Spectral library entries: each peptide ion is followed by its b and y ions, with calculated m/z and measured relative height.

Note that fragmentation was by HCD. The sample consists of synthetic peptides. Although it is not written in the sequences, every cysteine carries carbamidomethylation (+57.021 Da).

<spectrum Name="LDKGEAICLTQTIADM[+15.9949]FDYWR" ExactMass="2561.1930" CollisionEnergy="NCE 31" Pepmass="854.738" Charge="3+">
<mzs>175.119 357.213 361.198 414.235 444.218 500.760 524.262 543.277 551.284 560.232 614.314 615.313 616.774 639.289 665.837 727.398 786.357 887.429 933.392 1000.513 1048.419 1101.561 1119.456 1229.620 1232.541 1330.667 1333.588 1461.647 1562.694</mzs>
<intensities>0.19 0.05 0.15 0.03 0.12 0.04 0.38 0.17 0.09 0.08 0.24 0.05 0.03 0.23 0.17 0.49 0.28 0.27 0.23 0.23 0.41 0.16 1.00 0.07 0.24 0.09 0.19 0.04 0.05</intensities>
<assignment>"y1" "b3" "y2" "b4" "b8^2+" "b9^2+" "y3" "b5" "b10^2+" "y8^2+" "b6" "b11^2+" "y9^2+" "y4" "b12^2+" "b7" "y5" "b8" "y6" "b9" "y7" "b10" "y8" "b11" "y9" "b12" "y10" "y11" "y12"</assignment>
</spectrum>

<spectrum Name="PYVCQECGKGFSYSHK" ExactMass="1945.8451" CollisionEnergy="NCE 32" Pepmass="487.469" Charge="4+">
<mzs>147.113 186.106 261.123 267.637 284.172 311.153 360.192 371.204 390.850 413.198 477.246 505.756 520.222 529.894 534.267 585.772 621.299 648.281 650.293 714.322 777.324 794.338 825.389 953.484 1010.505 1170.536</mzs>
<intensities>0.38 0.03 1.00 0.05 0.24 0.06 0.61 0.48 0.03 0.06 0.10 0.23 0.33 0.06 0.30 0.72 0.39 0.13 0.27 0.04 0.11 0.16 0.39 0.03 0.06 0.03</intensities>
<assignment>"y1" "y3^2+" "b2" "y4^2+" "y2" "y5^2+" "b3" "y3" "y10^3+" "y7^2+" "y8^2+" "y9^2+" "b4" "y13^3+" "y4" "y10^2+" "y5" "b5" "y11^2+" "y12^2+" "b6" "y13^2+" "y7" "y8" "y9" "y10"</assignment>
</spectrum>

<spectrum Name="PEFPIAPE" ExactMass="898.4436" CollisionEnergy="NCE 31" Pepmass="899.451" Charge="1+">
<mzs>148.060 227.103 245.113 316.150 374.171 471.224 526.287 584.308 655.345 673.356 752.398</mzs>
<intensities>0.01 0.74 0.62 0.34 1.00 0.25 0.29 0.22 0.51 0.09 0.02</intensities>
<assignment>"y1" "b2" "y2" "y3" "b3" "b4" "y5" "b5" "b6" "y6" "b7"</assignment>
</spectrum>